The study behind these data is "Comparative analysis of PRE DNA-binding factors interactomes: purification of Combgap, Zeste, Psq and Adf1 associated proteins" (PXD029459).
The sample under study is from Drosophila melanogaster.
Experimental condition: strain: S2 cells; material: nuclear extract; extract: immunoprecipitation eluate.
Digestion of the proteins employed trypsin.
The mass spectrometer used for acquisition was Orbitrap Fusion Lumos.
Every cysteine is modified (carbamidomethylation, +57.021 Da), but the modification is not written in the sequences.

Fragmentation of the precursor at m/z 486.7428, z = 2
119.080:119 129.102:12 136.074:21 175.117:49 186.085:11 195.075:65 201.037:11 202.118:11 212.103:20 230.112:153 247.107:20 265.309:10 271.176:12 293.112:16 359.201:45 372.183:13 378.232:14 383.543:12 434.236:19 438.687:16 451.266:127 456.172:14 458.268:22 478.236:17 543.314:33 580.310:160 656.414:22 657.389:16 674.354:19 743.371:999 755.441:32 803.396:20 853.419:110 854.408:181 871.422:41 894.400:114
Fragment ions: 136.074 imm Y; 175.117 y1+; 202.118 a2+; 212.103 b2-H2O+; 230.112 b2+; 271.176 y2-NH3+; 293.112 internal-YE; 372.183 y5++; 434.236 y3-NH3+; 451.266 y3+; 456.172 internal-YEY; 478.236 precursor-NH3++; 580.310 y4+; 743.371 y5+; 853.419 y6-H2O+; 854.408 y6-NH3+; 871.422 y6+
Candidate: TQYEYLR - 0.99
Elemental formula: C44H65N11O14
Share of listed intensity explained: 76%
Source protein: Sorting nexin 6, isoform B (Snx6, M9NDI3)
Protein positions: 439-445
Organism: Drosophila melanogaster
Residues whose order the peaks leave open: Y5-L6